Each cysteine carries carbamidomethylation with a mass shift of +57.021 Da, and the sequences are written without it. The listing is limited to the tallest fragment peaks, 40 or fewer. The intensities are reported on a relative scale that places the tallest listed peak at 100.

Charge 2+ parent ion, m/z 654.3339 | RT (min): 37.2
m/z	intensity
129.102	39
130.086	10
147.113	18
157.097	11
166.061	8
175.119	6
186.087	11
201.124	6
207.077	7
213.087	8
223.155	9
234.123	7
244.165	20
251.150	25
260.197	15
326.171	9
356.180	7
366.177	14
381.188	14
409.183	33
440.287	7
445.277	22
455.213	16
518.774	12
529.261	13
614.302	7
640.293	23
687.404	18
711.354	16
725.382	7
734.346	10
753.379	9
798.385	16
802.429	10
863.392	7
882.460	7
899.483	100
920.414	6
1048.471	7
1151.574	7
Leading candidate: (carb)-DLHPDLEGQLK
How sure: very strong
Not ruled out: none close
PTMs: carbamylation on the N-terminus | Calculated mass: 1306.6517 Da | Mass error: +1.2 ppm | Intensity explained: 72% | Neutral mass: 1306.653 Da | Order taken from the database: D1-L2
Assigned peaks: y1 at 147.113; y2 at 260.197; y4 at 445.277; y6 at 687.404; y7 at 802.429; y8 at 899.483; y9^2 at 518.774; b3 at 409.183; b6 at 734.346; b7 at 863.392; b8 at 920.414; b9 at 1048.471; y1-18 at 129.102; y1-17 at 130.086; y8-17 at 882.460; a3 at 381.188; int. GQ at 186.087; int. PD at 213.087; int. LH-28 at 223.155; int. LH at 251.150; int. PDL at 326.171; int. PDLE at 455.213; int. PDLEGQ at 640.293

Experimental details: organism=Homo sapiens. Sample conditions: clinical group: histologically normal; time: adult; material: monocytes; extract: basic reversed-phase peptide fractionation; method: basic reversed-phase fractionation, LTQ Orbitrap Elite; fraction: 23. enzyme=trypsin. Method used for fragmentation: HCD.